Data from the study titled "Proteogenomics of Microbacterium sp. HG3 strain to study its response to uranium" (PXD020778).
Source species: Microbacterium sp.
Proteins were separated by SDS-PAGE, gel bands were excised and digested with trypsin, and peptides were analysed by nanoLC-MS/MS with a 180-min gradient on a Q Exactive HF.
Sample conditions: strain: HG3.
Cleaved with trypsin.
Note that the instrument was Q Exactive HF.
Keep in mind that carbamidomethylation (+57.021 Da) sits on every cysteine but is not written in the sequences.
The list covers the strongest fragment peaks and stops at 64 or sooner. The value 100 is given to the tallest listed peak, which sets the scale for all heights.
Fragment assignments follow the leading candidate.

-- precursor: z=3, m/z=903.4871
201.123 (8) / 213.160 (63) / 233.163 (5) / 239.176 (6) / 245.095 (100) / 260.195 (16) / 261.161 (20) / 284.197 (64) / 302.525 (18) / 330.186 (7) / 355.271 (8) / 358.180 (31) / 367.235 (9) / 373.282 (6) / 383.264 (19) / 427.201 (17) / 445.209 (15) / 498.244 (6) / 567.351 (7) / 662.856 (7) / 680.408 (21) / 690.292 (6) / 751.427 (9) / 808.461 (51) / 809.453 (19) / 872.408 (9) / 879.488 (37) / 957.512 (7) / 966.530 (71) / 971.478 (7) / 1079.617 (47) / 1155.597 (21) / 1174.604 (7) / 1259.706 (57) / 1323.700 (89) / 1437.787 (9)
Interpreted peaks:
* 260.20 = y_2 +LK
* 373.28 = y_3 +L
* 680.41 = y_6 +SGY
* 751.43 = y_7 +A
* 808.46 = y_8 +G
* 879.49 = y_9 +A
* 966.53 = y_10 +S
* 1079.62 = y_11 +L
* 1323.70 = y_13 +PM(ox)
* 213.16 = b_2 +VL
* 284.20 = b_3 +A
* 383.26 = b_4 +V
* 957.51 = b_10
* 355.27 = y_3-H2O
* 1259.71 = y_13-CH4SO
* 567.35 = b_6-H2O
* 1155.60 = b_12-H2O
* 201.12 = internal VT
* 245.10 = internal PM(ox)
* 358.18 = internal LPM(ox)
* 445.21 = internal PM(ox)LS
Best hit: VLAVTTLDGSDTVLPM(ox)LSAGASGYLLK (99%)
Modified residues: oxidation on M16 | Elemental formula: C120H202N28O40S | Theoretical neutral mass: 2707.4354 Da | Mass error: +1.5 ppm | Explained intensity: 83% | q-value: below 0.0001